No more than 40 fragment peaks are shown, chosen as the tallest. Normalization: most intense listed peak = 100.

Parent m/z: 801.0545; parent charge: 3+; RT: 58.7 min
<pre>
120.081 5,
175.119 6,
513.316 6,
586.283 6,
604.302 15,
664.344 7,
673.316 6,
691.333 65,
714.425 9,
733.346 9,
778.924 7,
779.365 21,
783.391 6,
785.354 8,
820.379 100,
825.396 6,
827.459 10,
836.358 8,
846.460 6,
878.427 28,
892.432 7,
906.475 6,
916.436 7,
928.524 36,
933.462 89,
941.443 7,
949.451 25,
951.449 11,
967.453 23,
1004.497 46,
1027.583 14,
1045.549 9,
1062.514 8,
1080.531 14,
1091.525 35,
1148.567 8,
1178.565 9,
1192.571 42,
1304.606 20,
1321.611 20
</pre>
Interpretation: FSAEQGLSFIETSALESTNVDR [99%]
Elemental formula: C103H161N27O39
Matched intensity: 64%
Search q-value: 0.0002
Protein: Uncharacterized protein (PPAR00522_LOCUS6464, A0A7S0YH17)
Neutral mass: 2400.142 Da
Residues whose order the peaks leave open: F1-L7, L15-E16, T18-D21
Identified fragments:
175.119,y1
604.302,y5
691.333,y6
933.462,y8
1004.497,y9
1091.525,y10
1192.571,y11
1321.611,y12
733.346,b7
820.379,b8
967.453,b9
1080.531,b10
586.283,y5-18
673.316,y6-18
916.436,y8-17
1062.514,b10-18
120.081,F immonium

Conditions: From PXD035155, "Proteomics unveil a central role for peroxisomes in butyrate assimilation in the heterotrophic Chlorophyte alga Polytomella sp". Taxon: Polytomella sp. SAG 198.80. The study asks which metabolic pathways let the non-photosynthetic green alga Polytomella sp. assimilate butyrate, a volatile fatty acid found in dark fermentation effluents. Cells were grown on acetate or butyrate at 1 gC/L, sampled in exponential phase and compared by label-free quantitative proteomics, with three biological replicates per carbon source. Sample details: strain: SAG 198.80; material: cells; medium: HAP medium with acetate (1 gC/L); time: exponential growth phase. The protease here was trypsin. Which instrument? Q Exactive HF.